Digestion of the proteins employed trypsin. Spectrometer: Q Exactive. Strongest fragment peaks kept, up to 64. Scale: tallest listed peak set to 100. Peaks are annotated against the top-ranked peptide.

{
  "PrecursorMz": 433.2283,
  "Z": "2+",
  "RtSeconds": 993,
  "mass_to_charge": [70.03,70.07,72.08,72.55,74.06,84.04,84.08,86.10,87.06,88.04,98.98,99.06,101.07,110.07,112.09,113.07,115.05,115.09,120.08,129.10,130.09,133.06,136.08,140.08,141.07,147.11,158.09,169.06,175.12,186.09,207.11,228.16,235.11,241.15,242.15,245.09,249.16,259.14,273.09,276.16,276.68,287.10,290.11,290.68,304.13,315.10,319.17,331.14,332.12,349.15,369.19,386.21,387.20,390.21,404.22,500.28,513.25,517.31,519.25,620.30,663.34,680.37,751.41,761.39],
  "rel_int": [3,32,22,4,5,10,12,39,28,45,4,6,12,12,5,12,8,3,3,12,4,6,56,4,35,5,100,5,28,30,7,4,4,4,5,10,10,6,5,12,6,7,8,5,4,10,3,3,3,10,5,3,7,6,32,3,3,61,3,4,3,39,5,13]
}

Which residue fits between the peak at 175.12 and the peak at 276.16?
Here the gap is 101.04, a match for threonine (T) with its residue mass of 101.05.

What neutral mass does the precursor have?
Taking the proton mass 1.00728 off the m/z and then multiplying by 2 gives 864.442 Da.

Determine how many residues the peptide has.
Residue count: 7.

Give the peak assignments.
- 175.12: y1 +R
- 276.16: y2 +T
- 404.22: y3 +Q
- 517.31: y4 +L
- 680.37: y5 +Y
- 751.41: y6 +A
- 186.09: b2 +NA
- 349.15: b3 +Y
- 259.14: y2-NH3
- 386.21: y3-H2O
- 387.20: y3-NH3
- 500.28: y4-NH3
- 663.34: y5-NH3
- 169.06: b2-NH3
- 331.14: b3-H2O
- 332.12: b3-NH3
- 87.06: a1
- 158.09: a2
- 207.11: AY-CO internal
- 235.11: AY internal
- 242.15: LQ internal
- 74.06: Imm-T
- 84.04: Imm-Q-NH3
- 86.10: Imm-L/I
- 101.07: Imm-Q
- 112.09: Imm-R-NH3
- 136.08: Imm-Y

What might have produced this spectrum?
NAYLQTR (near certain, 99%)

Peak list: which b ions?
b2 and b3.

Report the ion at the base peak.
It is a2 at m/z 158.09: the first 2 residues (NA), charge 1+, minus CO.

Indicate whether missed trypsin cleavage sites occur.
No, none.

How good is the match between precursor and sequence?
theoretical_mz=433.2300; error=-3.8 ppm.